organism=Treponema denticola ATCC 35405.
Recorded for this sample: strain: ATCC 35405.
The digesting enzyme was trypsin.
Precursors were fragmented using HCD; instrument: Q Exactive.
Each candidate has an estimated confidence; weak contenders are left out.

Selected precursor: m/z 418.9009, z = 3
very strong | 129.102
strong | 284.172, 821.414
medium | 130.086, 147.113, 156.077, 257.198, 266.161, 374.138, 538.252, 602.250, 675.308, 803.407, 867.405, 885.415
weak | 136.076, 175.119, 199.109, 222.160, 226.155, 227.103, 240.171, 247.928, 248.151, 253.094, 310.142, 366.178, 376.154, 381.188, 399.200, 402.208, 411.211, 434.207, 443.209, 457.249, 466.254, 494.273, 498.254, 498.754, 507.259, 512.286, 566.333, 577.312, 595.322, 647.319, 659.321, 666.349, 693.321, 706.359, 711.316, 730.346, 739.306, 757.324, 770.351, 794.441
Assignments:
147.113	y1+ +K
284.172	y2+ +H
399.200	y3+ +D
512.286	y4+ +L
659.321	y5+ +M(ox)
885.415	y7+ +PE
443.209	y7++
507.259	y8++ +K
129.102	y1-H2O+
130.086	y1-NH3+
266.161	y2-H2O+
381.188	y3-H2O+
494.273	y4-H2O+
595.322	y5-CH4SO+
770.351	y6-H2O+
821.414	y7-CH4SO+
867.405	y7-H2O+
411.211	y7-CH4SO++
434.207	y7-H2O++
498.254	y8-H2O++
366.178	LDH internal
374.138	PEM(ox) internal
376.154	M(ox)LD internal
602.250	PEM(ox)LD internal
739.306	PEM(ox)LDH internal
498.754	y8-H2O++ iso1
Peptide call: IKKPEM(ox)LDHK
Confidence in the match: high
Also possible: none close
Molecular formula: C55H95N15O16S; Calculated mass: 1253.6802 Da; Error: +0.5 ppm; Explained intensity: 70%; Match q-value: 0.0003; From protein: Lipoprotein (TDE_0731, Q73PR5); Residues: 35-44; Organism: Treponema denticola; Observed mass: 1253.681 Da; Stretches of unproven order: I1-K2, P4-E5